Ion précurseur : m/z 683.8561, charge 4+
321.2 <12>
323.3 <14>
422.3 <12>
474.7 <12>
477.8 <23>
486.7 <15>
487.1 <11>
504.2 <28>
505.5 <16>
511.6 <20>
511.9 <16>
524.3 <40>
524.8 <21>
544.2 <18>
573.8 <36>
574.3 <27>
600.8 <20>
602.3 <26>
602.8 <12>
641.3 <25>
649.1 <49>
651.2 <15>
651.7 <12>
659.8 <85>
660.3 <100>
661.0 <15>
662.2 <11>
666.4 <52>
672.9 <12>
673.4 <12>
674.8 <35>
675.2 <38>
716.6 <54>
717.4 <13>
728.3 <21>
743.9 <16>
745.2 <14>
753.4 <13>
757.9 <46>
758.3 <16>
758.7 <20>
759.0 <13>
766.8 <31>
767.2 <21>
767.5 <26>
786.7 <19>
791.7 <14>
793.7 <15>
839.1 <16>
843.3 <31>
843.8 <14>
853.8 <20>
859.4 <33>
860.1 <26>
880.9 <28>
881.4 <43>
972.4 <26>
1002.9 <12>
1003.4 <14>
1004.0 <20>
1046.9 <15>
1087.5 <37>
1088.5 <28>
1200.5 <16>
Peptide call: (+304.21)-RGESTLVVGDLTLDEDSHEVTR [99%]
Elemental formula: C108[13C]7H191N31[15N]2O43
Precursor error: +0.1 ppm
Explained intensity: 46%
Bond coverage: 13 of 21
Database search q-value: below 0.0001
Source protein: Putative two-component system response regulator (KY5_3941c, A0A291QB75)
Precursor neutral mass: 2731.395 Da
Stretches of unproven order: R1-L6, E19-R22
Peaks accounted for:
321.2 <12> [y5²⁺]
323.3 <14> [unknown]
422.3 <12> [y7²⁺]
474.7 <12> [b6²⁺]
477.8 <23> [unknown]
486.7 <15> [y8²⁺]
487.1 <11> [unknown]
504.2 <28> [y4]
505.5 <16> [unknown]
511.6 <20> [unknown]
511.9 <16> [unknown]
524.3 <40> [b7²⁺]
524.8 <21> [unknown]
544.2 <18> [y9²⁺]
573.8 <36> [b8²⁺]
574.3 <27> [unknown]
600.8 <20> [y10²⁺]
602.3 <26> [b9²⁺]
602.8 <12> [unknown]
641.3 <25> [y5]
649.1 <49> [unknown]
651.2 <15> [y11²⁺]
651.7 <12> [unknown]
659.8 <85> [unknown]
660.3 <100> [b10²⁺]
661.0 <15> [unknown]
662.2 <11> [unknown]
666.4 <52> [unknown]
672.9 <12> [unknown]
673.4 <12> [unknown]
674.8 <35> [unknown]
675.2 <38> [unknown]
716.6 <54> [b11²⁺]
717.4 <13> [b4-NH3]
728.3 <21> [y6]
743.9 <16> [unknown]
745.2 <14> [unknown]
753.4 <13> [unknown]
757.9 <46> [b12-H2O²⁺ or y21³⁺]
758.3 <16> [unknown]
758.7 <20> [unknown]
759.0 <13> [unknown]
766.8 <31> [b12²⁺]
767.2 <21> [unknown]
767.5 <26> [unknown]
786.7 <19> [unknown]
791.7 <14> [unknown]
793.7 <15> [unknown]
839.1 <16> [unknown]
843.3 <31> [y7 or y15²⁺]
843.8 <14> [unknown]
853.8 <20> [unknown]
859.4 <33> [unknown]
860.1 <26> [unknown]
880.9 <28> [unknown]
881.4 <43> [b14²⁺]
972.4 <26> [y8]
1002.9 <12> [b16²⁺]
1003.4 <14> [unknown]
1004.0 <20> [unknown]
1046.9 <15> [unknown]
1087.5 <37> [y9]
1088.5 <28> [y9 iso1]
1200.5 <16> [y10]

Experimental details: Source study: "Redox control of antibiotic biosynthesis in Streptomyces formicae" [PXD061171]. Material from Streptomyces formicae was analysed. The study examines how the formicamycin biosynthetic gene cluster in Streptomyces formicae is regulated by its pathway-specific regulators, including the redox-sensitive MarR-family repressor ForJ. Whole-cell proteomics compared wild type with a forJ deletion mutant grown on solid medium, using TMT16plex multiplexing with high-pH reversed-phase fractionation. Sample details: material: whole-cell biomass; medium: SFM agar; time: 5 days growth. The enzyme used for digestion was trypsin. Fragmentation was carried out by CID, with Orbitrap Eclipse as the instrument. Fragment m/z values are accurate only to about 0.5.